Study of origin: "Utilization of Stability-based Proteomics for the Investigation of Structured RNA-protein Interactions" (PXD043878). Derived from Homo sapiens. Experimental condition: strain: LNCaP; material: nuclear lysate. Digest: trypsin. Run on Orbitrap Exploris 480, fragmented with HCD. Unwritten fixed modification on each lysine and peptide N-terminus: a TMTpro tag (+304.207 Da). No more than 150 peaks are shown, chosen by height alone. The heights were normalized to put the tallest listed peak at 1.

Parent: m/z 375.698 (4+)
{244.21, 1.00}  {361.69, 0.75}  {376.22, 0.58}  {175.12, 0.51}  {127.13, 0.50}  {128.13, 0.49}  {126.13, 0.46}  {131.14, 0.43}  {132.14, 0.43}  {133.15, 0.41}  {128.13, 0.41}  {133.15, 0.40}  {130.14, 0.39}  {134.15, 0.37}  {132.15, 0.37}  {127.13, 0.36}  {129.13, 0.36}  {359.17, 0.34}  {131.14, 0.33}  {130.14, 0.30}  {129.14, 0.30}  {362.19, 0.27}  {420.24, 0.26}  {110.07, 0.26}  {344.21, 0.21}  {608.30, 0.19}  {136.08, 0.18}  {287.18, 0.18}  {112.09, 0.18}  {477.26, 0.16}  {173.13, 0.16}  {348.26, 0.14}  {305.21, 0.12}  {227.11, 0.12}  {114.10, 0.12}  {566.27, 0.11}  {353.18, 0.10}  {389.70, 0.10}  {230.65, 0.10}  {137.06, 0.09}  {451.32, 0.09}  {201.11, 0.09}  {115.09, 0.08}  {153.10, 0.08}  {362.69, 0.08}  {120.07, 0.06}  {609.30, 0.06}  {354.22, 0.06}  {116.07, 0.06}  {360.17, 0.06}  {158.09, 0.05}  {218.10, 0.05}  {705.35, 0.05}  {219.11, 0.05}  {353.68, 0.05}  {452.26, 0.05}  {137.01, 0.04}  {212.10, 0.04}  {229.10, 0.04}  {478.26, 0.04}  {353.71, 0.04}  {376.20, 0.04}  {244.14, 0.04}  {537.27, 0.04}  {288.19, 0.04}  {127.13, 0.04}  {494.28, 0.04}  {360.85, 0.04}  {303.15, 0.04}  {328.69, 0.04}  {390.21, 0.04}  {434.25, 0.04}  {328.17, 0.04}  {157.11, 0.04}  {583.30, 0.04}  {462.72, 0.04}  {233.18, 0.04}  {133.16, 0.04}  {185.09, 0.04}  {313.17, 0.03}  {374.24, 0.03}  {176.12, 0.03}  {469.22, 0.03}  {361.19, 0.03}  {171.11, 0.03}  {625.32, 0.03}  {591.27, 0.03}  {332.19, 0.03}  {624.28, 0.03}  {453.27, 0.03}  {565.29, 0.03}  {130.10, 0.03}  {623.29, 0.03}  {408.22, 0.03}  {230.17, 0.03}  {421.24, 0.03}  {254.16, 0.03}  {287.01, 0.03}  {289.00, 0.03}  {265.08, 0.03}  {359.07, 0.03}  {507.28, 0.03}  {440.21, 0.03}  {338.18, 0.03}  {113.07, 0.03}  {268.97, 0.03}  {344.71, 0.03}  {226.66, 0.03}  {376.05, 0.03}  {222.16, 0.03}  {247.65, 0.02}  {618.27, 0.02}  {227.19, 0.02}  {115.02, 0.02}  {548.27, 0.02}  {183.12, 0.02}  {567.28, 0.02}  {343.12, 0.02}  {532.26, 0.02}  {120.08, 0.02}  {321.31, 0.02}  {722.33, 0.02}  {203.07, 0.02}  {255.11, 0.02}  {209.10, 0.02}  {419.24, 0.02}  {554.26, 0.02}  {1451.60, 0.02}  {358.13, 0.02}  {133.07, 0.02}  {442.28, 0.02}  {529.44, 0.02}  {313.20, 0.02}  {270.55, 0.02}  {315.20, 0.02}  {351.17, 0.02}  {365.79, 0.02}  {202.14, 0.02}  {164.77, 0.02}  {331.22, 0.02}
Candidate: DSRDPMYRR
Probability: 0.99
Could also be: -
Molecular formula: C56[13C]7H103N19[15N]2O19S; Backbone bonds with an ion: 8 of 8; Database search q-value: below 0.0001; Protein: Nuclear receptor coactivator 5 (NCOA5, Q9HCD5); Location: 115-123; Taxon: Homo sapiens; Order taken from the database: none
Assignments: y1 175.12; y2 331.22; y3 494.28; y3^2 247.65; y4 625.32; y4^2 313.17; y5^2 361.69; y8^3 360.85; b1 420.24; b2 507.28; b3^2 332.19; b4^2 389.70; y1-H2O 157.11; y1-NH3 158.09; y3-NH3 477.26; y4-NH3 608.30; y5-NH3 705.35; y5-NH3^2 353.18; y8-NH3^2 532.26; int. SRD 359.17; int. PMYR 548.27; immonium R-NH3 112.09; immonium Y 136.08; cleaved tag 305.21; tag reporter 126.13; tag reporter 127.13; tag reporter 127.13; tag reporter 127.13; tag reporter 128.13; tag reporter 128.13; tag reporter 129.13; tag reporter 129.14; tag reporter 130.14; tag reporter 130.14; tag reporter 131.14; tag reporter 131.14; tag reporter 132.14; tag reporter 132.15; tag reporter 133.15; tag reporter 133.15; tag reporter 133.16; tag reporter 134.15; y1+i 176.12; y5-NH3^2+i 353.68; int. SRD+i 360.17; y8^3+i 361.19; y5^2+i 362.19; y5^2+2i 362.69; b4^2+i 390.21; b1+i 421.24; y3-NH3+i 478.26; y4-NH3+i 609.30